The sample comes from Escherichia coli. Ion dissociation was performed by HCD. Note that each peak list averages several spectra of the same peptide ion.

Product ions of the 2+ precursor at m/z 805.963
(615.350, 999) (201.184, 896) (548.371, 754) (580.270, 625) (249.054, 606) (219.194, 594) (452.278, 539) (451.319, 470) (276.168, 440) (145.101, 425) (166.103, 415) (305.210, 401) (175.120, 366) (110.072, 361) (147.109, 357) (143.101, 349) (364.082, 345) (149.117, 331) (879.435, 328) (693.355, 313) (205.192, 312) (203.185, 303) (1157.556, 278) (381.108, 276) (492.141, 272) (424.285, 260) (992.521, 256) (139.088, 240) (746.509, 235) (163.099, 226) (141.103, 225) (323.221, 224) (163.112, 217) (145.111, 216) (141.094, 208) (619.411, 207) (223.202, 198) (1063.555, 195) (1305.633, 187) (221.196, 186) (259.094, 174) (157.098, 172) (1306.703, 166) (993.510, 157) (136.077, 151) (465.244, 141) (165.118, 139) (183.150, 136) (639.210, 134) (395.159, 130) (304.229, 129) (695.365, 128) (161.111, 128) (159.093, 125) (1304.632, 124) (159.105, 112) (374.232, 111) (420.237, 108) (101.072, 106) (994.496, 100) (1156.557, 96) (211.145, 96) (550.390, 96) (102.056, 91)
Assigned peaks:
451.319: y1 +K(itraq8)
548.371: y2 +P
619.411: y3 +A
465.244: b1 +(itraq8)-C(cam)
580.270: b2 +D
693.355: b3 +L
879.435: b4 +W
992.521: b5 +L
1063.555: b6 +A
159.093: imm W
305.210: tag ion
993.510: b5 isotope
994.496: b5 2nd isotope
Putative peptide: (itraq8)-C(cam)DLWLAPK(itraq8)
Confidence: 0.99
Chemical formula: C60[13C]14H119N17[15N]2O18S; Monoisotopic mass: 1609.9112 Da; Explained intensity: 23%; Organism: Escherichia coli; Residues the ladder does not order: none